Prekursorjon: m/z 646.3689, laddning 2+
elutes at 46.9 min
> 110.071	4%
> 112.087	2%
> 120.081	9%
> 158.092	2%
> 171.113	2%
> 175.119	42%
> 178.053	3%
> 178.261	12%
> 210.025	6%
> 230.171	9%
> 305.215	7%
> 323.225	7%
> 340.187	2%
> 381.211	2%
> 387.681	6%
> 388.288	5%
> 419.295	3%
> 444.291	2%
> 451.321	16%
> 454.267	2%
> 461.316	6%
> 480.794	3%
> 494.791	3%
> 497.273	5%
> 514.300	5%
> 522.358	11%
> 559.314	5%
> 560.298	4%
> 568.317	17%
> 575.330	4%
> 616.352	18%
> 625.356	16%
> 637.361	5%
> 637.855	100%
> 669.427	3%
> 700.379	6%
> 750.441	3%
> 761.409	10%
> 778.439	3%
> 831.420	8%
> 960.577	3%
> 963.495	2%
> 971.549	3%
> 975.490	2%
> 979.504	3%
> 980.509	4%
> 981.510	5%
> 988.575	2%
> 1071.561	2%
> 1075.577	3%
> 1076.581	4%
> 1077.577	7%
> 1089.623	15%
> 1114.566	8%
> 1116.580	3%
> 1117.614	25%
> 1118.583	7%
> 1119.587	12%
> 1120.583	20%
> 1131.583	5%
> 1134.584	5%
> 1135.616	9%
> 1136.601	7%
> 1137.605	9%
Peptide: [TMTpro]-RMWPLER 0.98
Monoisotopic mass: 1290.7192 Da; Precursor error: +3.2 ppm; Matched intensity: 49%; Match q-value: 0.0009; Observed mass: 1290.723 Da
Fragment annotation: 637.855 p-17^2 | 175.119 y1 | 1117.614 b6 | 1089.623 a6 | 761.409 b3-17 | 831.420 y6 | 305.215 cleaved tag | 700.379 y5 | 461.316 b1 | 637.361 p-18^2 | 559.314 b6^2 | 514.300 y4 | 497.273 y4-17 | 575.330 b2-17 | 778.439 b3 | 960.577 a5 | 750.441 a3 | 494.791 b5^2 | 971.549 b5-17 | 340.187 internal-PLE | 988.575 b5 | 112.087 Imm-R-17 | 158.092 y1-17

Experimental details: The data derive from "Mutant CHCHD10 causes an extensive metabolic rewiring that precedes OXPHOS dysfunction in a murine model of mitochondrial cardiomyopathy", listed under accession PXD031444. The sample originates from Mus musculus. Experimental condition: material: heart. The sample was digested using trypsin. Instrument used: Orbitrap Fusion Lumos. Fragmentation used: HCD.